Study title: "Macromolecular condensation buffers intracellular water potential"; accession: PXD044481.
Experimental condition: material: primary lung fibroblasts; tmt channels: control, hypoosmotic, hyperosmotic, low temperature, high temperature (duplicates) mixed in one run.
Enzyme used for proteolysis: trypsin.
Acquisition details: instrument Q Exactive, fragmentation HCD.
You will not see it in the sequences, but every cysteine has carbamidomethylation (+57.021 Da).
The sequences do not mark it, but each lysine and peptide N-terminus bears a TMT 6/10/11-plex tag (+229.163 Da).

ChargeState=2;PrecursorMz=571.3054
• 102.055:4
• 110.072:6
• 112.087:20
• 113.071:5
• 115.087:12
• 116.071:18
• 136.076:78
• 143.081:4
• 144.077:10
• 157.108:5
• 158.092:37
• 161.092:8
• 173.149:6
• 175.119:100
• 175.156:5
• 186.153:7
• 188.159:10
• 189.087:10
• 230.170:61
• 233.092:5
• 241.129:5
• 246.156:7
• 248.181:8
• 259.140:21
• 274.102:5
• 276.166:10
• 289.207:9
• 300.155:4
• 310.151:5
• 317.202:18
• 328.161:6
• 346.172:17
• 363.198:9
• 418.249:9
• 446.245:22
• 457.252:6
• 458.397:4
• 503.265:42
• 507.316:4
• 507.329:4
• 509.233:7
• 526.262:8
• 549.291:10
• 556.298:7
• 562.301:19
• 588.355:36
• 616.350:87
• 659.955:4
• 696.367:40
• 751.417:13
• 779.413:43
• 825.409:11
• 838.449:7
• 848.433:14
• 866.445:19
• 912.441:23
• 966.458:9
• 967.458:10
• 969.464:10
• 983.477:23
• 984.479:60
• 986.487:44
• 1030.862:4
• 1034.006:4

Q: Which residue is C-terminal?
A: Arginine, written R.

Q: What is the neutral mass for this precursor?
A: From (m/z − 1.00728) × 2 we get 1140.596 Da.

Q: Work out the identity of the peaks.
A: 102.055 = E immonium; 112.087 = R-NH3 immonium; 136.076 = Y immonium; 157.108 = y1-H2O+; 158.092 = y1-NH3+; 161.092 = ST-CO internal; 175.119 = y1+; 189.087 = ST internal; 230.170 = tag ion; 259.140 = y2-NH3+; 276.166 = y2+; 289.207 = a1+; 300.155 = EGL internal; 317.202 = b1+; 346.172 = y3-NH3+; 363.198 = y3+; 418.249 = a2+; 446.245 = b2+; 503.265 = b3+; 509.233 = y4-NH3+; 526.262 = y4+; 562.301 = parent-H2O++; 588.355 = a4+; 616.350 = b4+; 696.367 = y6+; 751.417 = a5+; 779.413 = b5+; 825.409 = y7+; 838.449 = a6+; 848.433 = b6-H2O+; 866.445 = b6+

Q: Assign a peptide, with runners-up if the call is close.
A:
1. SEGLYSTR | 99%